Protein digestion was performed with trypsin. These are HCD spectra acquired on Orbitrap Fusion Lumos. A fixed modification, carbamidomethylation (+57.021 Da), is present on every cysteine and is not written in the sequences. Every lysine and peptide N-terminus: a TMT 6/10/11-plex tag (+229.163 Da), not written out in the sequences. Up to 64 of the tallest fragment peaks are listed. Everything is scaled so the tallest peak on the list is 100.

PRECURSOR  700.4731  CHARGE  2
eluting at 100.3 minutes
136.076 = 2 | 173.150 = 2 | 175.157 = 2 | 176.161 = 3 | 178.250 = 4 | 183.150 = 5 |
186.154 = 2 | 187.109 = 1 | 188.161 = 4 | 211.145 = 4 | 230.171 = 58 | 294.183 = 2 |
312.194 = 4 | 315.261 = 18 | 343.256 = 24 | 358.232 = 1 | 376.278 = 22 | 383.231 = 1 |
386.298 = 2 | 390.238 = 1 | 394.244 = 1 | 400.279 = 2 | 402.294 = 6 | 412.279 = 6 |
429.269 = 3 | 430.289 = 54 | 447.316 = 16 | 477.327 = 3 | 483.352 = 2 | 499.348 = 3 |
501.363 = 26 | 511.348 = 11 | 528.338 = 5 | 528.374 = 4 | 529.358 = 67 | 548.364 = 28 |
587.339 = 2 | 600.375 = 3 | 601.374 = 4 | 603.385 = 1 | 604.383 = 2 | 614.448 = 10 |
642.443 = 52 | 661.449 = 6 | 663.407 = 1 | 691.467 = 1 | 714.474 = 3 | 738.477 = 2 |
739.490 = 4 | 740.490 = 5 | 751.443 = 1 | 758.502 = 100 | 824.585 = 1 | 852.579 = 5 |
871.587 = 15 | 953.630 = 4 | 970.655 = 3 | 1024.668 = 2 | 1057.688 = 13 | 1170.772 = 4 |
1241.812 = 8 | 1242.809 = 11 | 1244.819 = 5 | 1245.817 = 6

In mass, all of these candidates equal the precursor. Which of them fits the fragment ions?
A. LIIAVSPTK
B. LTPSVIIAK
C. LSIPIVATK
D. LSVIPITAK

The answer is D. The counts of b and y ions that match are 5 for A, 7 for B, 9 for C and 16 for D.

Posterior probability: 0.99
Ion assignments:
758.502 → y5
529.358 → b3
230.171 → whole tag
430.289 → b2
642.443 → b4
548.364 → y3
501.363 → a3
343.256 → b1
376.278 → y1
315.261 → a1
447.316 → y2
871.587 → y6
1057.688 → y8
511.348 → b3-18
614.448 → a4
402.294 → a2
412.279 → b2-18
661.449 → y4
852.579 → b6
183.150 → IP-28 internal
740.490 → y5-18
211.145 → IP internal
312.194 → PIT internal
739.490 → b5
953.630 → b7
970.655 → y7
294.183 → PIT-18 internal
1024.668 → b8
187.109 → SV internal
691.467 → precursor-18^2+
383.231 → PITA internal
824.585 → a6